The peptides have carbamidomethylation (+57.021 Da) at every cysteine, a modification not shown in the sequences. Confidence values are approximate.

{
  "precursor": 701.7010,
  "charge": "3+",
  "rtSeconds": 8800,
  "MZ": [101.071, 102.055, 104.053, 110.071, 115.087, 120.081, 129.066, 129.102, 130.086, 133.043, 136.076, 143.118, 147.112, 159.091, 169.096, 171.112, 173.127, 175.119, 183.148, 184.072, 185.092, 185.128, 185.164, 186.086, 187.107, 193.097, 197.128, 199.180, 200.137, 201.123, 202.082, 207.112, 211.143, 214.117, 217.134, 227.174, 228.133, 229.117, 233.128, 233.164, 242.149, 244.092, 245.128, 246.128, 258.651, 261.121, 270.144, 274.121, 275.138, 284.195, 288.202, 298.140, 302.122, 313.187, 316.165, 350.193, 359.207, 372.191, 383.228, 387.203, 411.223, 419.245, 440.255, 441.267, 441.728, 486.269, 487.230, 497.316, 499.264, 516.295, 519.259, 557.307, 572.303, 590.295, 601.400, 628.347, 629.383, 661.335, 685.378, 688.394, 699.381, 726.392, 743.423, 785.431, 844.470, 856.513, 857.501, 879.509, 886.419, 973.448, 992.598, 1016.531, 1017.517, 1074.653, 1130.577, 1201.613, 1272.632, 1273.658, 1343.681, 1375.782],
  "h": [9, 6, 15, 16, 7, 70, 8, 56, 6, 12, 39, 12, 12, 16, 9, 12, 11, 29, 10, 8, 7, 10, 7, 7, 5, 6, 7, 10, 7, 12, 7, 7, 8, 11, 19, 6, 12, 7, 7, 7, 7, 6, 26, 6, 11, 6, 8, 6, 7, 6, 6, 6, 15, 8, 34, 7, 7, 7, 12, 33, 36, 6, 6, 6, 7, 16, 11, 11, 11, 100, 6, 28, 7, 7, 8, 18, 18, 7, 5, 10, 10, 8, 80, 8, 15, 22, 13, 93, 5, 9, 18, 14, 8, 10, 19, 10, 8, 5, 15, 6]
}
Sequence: [Formyl]-FVPFAAVAAANCINIPLMR - 0.90
Elemental formula: C96H151N25O24S2; Monoisotopic mass: 2102.0805 Da; Bonds covered: 15 of 18; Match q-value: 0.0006; Observed mass: 2102.081 Da; Order not shown by the fragments: F1-V2, L17-M18
Interpreted peaks: imm. M 104.053, imm. F 120.081, imm. C(cam) 133.043, y1 175.119, int(AAA) 214.117, int(AAV) 242.149, y4 2+ 258.651, b2 275.138, int(AAVA) 313.187, int(PFA) 316.165, b3 372.191, int(PFAA) 387.203, y3 419.245, int(PFAAV) 486.269, y4-NH3 499.264, y4 516.295, b4 519.259, int(PFAAVA) 557.307, b5 590.295, y5 629.383, b6 661.335, y6-NH3 726.392, y6 743.423, y7 856.513, y8 1016.531, y9 1130.577, y10 1201.613, y12 1343.681

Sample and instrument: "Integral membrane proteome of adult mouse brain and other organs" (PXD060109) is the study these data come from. Sample: Mus musculus. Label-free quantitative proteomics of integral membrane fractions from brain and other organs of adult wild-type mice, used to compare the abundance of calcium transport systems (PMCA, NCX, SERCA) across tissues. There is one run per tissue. The sample: genotype: wild type; material: kidney; extract: integral membrane fraction (carbonate-extracted); time: adult. The peptides result from digestion with trypsin.